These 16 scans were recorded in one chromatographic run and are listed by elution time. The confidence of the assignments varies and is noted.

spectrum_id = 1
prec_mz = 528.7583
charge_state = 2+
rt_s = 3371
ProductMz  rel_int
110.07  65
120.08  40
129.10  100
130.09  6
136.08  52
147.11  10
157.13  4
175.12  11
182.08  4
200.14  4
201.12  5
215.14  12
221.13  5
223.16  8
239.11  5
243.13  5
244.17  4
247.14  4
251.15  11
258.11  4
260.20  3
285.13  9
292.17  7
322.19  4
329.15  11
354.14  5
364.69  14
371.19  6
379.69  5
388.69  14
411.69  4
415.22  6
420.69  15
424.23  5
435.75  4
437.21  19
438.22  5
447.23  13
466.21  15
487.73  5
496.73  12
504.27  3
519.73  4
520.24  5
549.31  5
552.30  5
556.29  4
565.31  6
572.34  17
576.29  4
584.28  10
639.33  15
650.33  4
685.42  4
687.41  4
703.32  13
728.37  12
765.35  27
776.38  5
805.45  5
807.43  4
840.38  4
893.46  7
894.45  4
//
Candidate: YKDAIHFY
ID confidence: 98%
Peak annotations:
mz,ion
182.08,y1
329.15,y2
466.21,y3
650.33,y5
765.35,y6
893.46,y7
447.23,y7^2+
292.17,b2
728.37,b6
364.69,b6^2+
438.22,b7^2+
520.24,p-17^2+
322.19,internal AIH
437.21,internal DAIH
110.07,imm. H
120.08,imm. F
136.08,imm. Y

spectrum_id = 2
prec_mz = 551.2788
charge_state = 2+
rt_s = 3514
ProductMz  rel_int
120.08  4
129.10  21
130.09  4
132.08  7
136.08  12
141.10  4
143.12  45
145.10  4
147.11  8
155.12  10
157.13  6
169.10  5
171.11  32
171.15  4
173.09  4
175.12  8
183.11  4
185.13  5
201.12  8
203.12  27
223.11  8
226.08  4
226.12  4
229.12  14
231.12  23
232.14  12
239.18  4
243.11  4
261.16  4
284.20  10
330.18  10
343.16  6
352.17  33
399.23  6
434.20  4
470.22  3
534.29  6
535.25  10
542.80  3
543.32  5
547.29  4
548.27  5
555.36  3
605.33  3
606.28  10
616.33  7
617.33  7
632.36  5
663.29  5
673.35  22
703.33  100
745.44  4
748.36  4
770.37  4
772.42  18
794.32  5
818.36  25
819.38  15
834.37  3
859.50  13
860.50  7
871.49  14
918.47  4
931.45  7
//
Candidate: GLLDPATSDGR
ID confidence: 99%
Peak annotations:
mz,ion
175.12,y1
232.14,y2
434.20,y4
535.25,y5
606.28,y6
703.33,y7
352.17,y7^2+
818.36,y8
931.45,y9
171.11,b2
284.20,b3
399.23,b4
343.16,y7-18^2+
143.12,a2
141.10,internal PA-28
145.10,internal AT-28
169.10,internal PA
173.09,internal AT
201.12,internal LD-28
229.12,internal LD

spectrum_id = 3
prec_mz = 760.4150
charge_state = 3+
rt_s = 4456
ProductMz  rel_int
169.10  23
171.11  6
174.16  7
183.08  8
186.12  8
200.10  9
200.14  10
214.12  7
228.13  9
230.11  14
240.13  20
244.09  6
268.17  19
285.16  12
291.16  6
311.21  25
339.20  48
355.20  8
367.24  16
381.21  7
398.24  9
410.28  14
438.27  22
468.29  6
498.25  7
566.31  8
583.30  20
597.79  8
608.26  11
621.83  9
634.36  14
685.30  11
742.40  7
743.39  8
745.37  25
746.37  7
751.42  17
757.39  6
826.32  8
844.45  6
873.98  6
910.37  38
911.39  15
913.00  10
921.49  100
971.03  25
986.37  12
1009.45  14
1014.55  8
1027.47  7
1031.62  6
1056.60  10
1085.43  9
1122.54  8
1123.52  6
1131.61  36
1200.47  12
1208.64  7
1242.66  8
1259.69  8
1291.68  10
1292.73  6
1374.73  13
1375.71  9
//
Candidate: APAVVPGSLIDQPSGQKPNYIK
ID confidence: 90%
Peak annotations:
mz,ion
634.36,y5
1131.61,y10
566.31,y10^2+
1259.69,y11
844.45,y15^2+
921.49,y17^2+
971.03,y18^2+
169.10,b2
240.13,b3
339.20,b4
438.27,b5
1242.66,y11-17
621.83,y11-17^2+
311.21,a4
410.28,a5
268.17,internal PAV
355.20,internal PGSL
367.24,internal PAVV
583.30,internal PGSLID

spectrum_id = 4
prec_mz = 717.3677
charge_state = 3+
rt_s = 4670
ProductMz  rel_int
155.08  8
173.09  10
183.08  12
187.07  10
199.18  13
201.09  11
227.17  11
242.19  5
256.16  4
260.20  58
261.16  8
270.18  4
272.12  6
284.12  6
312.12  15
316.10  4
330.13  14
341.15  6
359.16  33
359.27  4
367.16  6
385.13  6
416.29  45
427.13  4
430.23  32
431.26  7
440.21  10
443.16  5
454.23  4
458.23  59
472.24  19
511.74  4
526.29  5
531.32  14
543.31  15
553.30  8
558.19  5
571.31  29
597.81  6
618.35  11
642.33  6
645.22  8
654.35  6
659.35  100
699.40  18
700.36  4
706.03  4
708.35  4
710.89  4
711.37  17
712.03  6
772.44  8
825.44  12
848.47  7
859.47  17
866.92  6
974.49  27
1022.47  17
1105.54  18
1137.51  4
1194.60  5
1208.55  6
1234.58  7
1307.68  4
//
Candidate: QSGEVTQLLNTMGHHTVGLK
ID confidence: 80%
Peak annotations:
mz,ion
260.20,y2
416.29,y4
848.47,y8
1194.60,y11
597.81,y11^2+
1307.68,y12
654.35,y12^2+
710.89,y13^2+
825.44,y15^2+
242.19,y2-18
385.13,b4-17
711.37,p-18^3+
270.18,internal VGL
458.23,internal EVTQ

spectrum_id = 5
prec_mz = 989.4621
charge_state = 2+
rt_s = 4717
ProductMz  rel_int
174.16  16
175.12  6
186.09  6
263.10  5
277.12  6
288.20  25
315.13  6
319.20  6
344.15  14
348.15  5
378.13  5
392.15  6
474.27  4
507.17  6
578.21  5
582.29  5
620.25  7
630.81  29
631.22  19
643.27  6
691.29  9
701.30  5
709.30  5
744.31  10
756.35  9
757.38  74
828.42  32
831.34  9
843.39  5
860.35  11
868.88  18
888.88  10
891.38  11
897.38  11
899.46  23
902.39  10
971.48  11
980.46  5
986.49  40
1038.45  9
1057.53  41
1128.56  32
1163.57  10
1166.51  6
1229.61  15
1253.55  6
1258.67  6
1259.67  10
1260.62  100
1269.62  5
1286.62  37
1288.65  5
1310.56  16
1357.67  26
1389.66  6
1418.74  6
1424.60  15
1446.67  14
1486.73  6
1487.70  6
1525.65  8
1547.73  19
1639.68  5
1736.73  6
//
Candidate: LDDFEAGTAASAAPGEADLR via the M+1 peak
ID confidence: 99%
Peak annotations:
mz,ion
175.12,y1
288.20,y2
474.27,y4
757.38,y7
828.42,y8
899.46,y9
986.49,y10
1057.53,y11
1128.56,y12
1229.61,y13
1286.62,y14
1357.67,y15
344.15,b3
620.25,b5
691.29,b6
1269.62,y14-17
831.34,b8-18
902.39,b9-18
980.46,p-17^2+
263.10,internal DF
277.12,internal FE
348.15,internal FEA
378.13,internal DDF
392.15,internal DFE
507.17,internal DDFE

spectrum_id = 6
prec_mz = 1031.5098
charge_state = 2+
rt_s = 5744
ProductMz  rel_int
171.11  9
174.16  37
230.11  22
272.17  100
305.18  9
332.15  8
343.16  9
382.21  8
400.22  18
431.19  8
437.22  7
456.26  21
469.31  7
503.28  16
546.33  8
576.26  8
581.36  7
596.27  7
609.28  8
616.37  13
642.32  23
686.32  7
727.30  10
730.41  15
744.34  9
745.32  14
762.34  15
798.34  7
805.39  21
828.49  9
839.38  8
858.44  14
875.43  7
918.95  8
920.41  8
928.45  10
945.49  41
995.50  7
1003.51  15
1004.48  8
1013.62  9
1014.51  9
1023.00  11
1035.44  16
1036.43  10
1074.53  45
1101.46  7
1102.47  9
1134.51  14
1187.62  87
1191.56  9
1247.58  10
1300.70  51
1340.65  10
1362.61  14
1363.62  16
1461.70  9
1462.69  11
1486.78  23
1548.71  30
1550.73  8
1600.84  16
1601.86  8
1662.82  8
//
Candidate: AVTQISVDLVDDYPASDPR via the M+1 peak
ID confidence: 99%
Peak annotations:
mz,ion
272.17,y2
642.32,y6
805.39,y7
920.41,y8
1035.44,y9
1134.51,y10
1247.58,y11
1362.61,y12
1461.70,y13
1548.71,y14
995.50,y18^2+
171.11,b2
400.22,b4
382.21,b4-18
1363.62,y12 13C
1462.69,y13 13C

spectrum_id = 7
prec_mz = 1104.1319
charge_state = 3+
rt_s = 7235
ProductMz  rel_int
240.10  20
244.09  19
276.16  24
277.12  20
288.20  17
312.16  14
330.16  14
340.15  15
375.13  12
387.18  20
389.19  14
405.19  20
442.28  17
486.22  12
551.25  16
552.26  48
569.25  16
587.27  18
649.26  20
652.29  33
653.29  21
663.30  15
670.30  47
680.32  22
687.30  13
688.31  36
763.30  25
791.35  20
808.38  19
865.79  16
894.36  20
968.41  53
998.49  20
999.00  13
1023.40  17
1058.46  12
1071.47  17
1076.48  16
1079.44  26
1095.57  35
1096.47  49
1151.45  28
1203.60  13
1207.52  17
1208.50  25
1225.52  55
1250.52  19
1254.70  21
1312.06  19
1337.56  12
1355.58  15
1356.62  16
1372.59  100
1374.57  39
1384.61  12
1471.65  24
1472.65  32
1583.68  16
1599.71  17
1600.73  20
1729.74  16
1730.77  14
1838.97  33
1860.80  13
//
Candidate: ELDQTTPQYMEN(+0.98)MEQVFEQC(+57.02)QQFEEK
ID confidence: 45%
Not ruled out: ELDQTTPQYMENMEQVFEQC(+57.02)QQFEEK via the M+1 peak [35%]; ELDQTTPQYMENMEQ(+0.98)VFEQC(+57.02)QQFEEK [15%]
Peak annotations, taking the likeliest candidate:
mz,ion
276.16,y2
405.19,y3
552.26,y4
680.32,y5
808.38,y6
968.41,y7
1096.47,y8
1225.52,y9
1372.59,y10
1471.65,y11
1599.71,y12
1312.06,y20^2+
486.22,b4
587.27,b5
688.31,b6
1076.48,b9
1207.52,b10
387.18,y3-18
663.30,y5-17
791.35,y6-17
1079.44,y8-17
1208.50,y9-17
340.15,b3-18
569.25,b5-18
670.30,b6-18
1058.46,b9-18
330.16,a3
244.09,internal DQ
277.12,internal FE
649.26,internal PQYME
1472.65,y11 13C

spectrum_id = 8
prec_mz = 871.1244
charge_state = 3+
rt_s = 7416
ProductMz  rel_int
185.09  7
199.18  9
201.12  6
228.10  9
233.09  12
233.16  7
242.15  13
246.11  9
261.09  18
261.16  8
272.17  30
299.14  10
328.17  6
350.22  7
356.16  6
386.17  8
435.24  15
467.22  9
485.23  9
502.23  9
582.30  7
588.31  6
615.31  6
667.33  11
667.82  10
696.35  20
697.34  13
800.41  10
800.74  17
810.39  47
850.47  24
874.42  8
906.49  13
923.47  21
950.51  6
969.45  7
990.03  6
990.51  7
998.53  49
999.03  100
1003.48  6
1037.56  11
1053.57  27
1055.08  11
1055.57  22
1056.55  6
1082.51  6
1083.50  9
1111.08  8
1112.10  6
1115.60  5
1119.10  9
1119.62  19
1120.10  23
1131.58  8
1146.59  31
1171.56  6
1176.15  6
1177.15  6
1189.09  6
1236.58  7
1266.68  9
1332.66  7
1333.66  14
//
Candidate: EMIQLPGTRPILDPSNFLGLQDR via the M+1 peak
ID confidence: 30%
Peak annotations:
mz,ion
588.31,y5
1146.59,y10
998.53,y18^2+
1055.08,y19^2+
1119.10,y20^2+
261.09,b2
502.23,b4
615.31,b5
990.03,y18-17^2+
356.16,b3-18
233.09,a2
999.03,y18^2+ 13C
1119.62,y20^2+ 13C

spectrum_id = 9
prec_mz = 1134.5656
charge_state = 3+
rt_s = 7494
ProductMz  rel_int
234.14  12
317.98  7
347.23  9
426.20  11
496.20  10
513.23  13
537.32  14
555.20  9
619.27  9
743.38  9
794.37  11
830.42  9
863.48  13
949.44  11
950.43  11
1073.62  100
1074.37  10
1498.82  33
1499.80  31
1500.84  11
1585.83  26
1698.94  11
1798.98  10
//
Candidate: YSLNTDSSVSYIDSAVISPDNVPLGTGTSILSK via the M+1 peak
ID confidence: 45%
Not ruled out: YSLN(+0.98)TDSSVSYIDSAVISPDNVPLGTGTSILSK [10%]
Either deamidation, or the instrument picked a heavier isotope.
Peak annotations, taking the likeliest candidate:
mz,ion
234.14,y2
347.23,y3
863.48,y9
1073.62,y11
537.32,y11^2+
1498.82,y15
1585.83,y16
1698.94,y17
949.44,b9-18
426.20,internal PDNV
950.43,b9-18 13C

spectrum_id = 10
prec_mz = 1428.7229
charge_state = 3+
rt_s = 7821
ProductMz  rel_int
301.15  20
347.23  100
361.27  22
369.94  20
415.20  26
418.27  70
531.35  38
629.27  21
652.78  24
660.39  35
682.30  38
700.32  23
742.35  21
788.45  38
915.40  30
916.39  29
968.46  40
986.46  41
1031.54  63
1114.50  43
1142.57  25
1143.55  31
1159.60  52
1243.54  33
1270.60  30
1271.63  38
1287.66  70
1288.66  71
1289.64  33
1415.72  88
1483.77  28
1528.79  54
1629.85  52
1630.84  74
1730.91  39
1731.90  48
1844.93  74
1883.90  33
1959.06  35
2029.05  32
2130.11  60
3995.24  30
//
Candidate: EELEQASQAQGAQLTAQVASLTALNTTLQQQQDQELASLK via the M+1 peak
ID confidence: 90%
Not ruled out: EELEQASQAQGAQLTAQ(+0.98)VASLTALNTTLQQQQDQELASLK [5%]
Either deamidation, or the instrument picked a heavier isotope.
Peak annotations, taking the likeliest candidate:
mz,ion
347.23,y3
418.27,y4
531.35,y5
660.39,y6
788.45,y7
1031.54,y9
1159.60,y10
1287.66,y11
1415.72,y12
1528.79,y13
1629.85,y14
1730.91,y15
1844.93,y16
2029.05,y18
2130.11,y19
629.27,b5
700.32,b6
915.40,b8
986.46,b9
1114.50,b10
1142.57,y10-17
682.30,b6-18
301.15,internal TAQ
415.20,internal QASQ
1288.66,y11 13C
1630.84,y14 13C
1731.90,y15 13C

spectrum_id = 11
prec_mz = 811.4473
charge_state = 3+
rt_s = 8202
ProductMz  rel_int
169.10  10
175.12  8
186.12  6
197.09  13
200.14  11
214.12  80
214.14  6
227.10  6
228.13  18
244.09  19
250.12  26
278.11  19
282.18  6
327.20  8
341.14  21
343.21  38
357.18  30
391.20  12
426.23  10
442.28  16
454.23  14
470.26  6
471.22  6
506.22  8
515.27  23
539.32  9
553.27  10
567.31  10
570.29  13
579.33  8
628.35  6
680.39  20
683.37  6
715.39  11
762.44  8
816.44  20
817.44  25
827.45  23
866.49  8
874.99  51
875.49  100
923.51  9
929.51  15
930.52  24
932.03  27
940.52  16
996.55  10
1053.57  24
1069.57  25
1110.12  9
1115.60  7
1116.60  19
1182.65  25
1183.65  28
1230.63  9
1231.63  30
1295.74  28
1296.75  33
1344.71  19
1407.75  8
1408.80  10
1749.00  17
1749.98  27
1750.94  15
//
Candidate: VNINELPEN(+0.98)ILLELFTHVPAR
ID confidence: 90%
Peak annotations:
mz,ion
175.12,y1
343.21,y3
442.28,y4
579.33,y5
680.39,y6
827.45,y7
940.52,y8
1069.57,y9
1182.65,y10
1295.74,y11
762.44,y13^2+
1749.98,y15
875.49,y15^2+
932.03,y16^2+
996.55,y17^2+
1053.57,y18^2+
1110.12,y19^2+
214.12,b2
327.20,b3
570.29,b5
683.37,b6
923.51,y8-17
866.49,y15-18^2+
197.09,b2-17
553.27,b5-17
186.12,a2
169.10,internal PA
200.14,internal NI-28
227.10,internal PE
228.13,internal NI
244.09,internal NE
357.18,internal INE
454.23,internal NELP
471.22,internal NINE
1183.65,y10 13C
1296.75,y11 13C

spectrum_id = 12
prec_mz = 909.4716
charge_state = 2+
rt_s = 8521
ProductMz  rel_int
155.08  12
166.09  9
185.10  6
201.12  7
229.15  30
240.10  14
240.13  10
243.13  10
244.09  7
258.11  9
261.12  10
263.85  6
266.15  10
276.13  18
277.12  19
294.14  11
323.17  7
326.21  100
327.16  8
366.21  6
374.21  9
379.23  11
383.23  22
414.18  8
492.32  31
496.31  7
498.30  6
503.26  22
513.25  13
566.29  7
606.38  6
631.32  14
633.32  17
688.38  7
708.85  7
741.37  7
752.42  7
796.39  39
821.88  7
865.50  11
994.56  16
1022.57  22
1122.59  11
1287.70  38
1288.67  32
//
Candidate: GTVC(+57.02)LPPALLPYLEQF
ID confidence: 85%
Peak annotations:
mz,ion
166.09,y1
294.14,y2
1287.70,y11
796.39,b8
1022.57,b10
276.13,y2-18
277.12,y2-17
240.13,b3-18
513.25,b5-18
266.15,internal PPA
379.23,internal LPPA

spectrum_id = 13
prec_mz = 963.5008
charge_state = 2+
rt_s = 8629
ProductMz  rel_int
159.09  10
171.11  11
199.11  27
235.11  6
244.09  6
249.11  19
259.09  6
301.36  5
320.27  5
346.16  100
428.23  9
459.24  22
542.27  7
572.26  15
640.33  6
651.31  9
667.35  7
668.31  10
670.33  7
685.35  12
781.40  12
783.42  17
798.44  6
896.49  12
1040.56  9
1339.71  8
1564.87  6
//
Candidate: DNTQLLINQLWQLPTE
ID confidence: 99%
Peak annotations:
mz,ion
249.11,y2
346.16,y3
459.24,y4
572.26,b5
685.35,b6
798.44,b7
1040.56,b9
1339.71,b11
667.35,b6-18
668.31,b6-17
781.40,b7-17
171.11,internal PT-28
199.11,internal PT
428.23,internal QLW
542.27,internal NQLW
159.09,imm. W

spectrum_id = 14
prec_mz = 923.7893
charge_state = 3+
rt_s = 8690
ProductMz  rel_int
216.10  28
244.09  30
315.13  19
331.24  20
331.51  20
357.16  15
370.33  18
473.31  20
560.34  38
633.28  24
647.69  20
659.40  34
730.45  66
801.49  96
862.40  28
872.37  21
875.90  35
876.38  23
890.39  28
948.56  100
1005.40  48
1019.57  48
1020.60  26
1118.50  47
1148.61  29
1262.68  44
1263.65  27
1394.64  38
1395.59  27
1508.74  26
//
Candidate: AGW(+31.99)SLEDVDLFEINEAFAAVSAAIAK
ID confidence: 80%
Peak annotations:
mz,ion
331.24,y3
473.31,y5
560.34,y6
659.40,y7
730.45,y8
801.49,y9
948.56,y10
1019.57,y11
1148.61,y12
1262.68,y13
890.39,b8
1005.40,b9
1118.50,b10
872.37,b8-18
862.40,a8
216.10,internal NE-28
244.09,internal NE
315.13,internal NEA

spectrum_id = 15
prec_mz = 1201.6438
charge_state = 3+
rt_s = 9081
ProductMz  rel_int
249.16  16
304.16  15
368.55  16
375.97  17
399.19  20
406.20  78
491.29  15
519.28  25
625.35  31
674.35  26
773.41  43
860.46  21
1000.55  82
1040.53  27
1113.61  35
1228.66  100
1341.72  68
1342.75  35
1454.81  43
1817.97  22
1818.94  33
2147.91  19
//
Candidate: ELYIPSVDLLTAQDLLSFELLDINIVQELER via the M+1 peak
ID confidence: 90%
Peak annotations:
mz,ion
304.16,y2
674.35,y5
773.41,y6
1000.55,y8
1113.61,y9
1228.66,y10
1341.72,y11
1454.81,y12
1817.97,y15
406.20,b3
519.28,b4
491.29,a4
399.19,internal PSVD
625.35,internal PSVDLL

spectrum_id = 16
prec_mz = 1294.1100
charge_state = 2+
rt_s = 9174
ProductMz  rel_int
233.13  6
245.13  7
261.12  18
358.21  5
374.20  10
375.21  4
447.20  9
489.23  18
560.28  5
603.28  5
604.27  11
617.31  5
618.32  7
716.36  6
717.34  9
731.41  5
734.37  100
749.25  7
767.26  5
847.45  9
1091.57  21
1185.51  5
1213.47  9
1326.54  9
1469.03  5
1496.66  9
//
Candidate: EQSDFC(+57.02)PWYIGLPFIPYLDNL
ID confidence: 90%
Peak annotations:
mz,ion
734.37,y6
847.45,y7
1091.57,y9
767.26,b6
1326.54,b10
1496.66,b12
716.36,y6-18
717.34,y6-17
749.25,b6-18
233.13,internal PY-28
245.13,internal PF
261.12,internal PY
358.21,internal LPF
374.20,internal IPY
447.20,internal PWY
489.23,internal PYLD
560.28,internal PWYI
603.28,internal PYLDN
617.31,internal PWYIG
731.41,internal PFIPYL

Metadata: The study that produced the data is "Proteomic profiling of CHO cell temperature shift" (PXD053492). The sample was prepared from Cricetulus griseus. Experimental condition: strain: CHO-K1 (monoclonal antibody producing); material: cells; medium: SFM-II; treatment: temperature shift to 31 °C. The sample was digested using trypsin. Instrument used: Orbitrap Eclipse. Fragmentation used: HCD.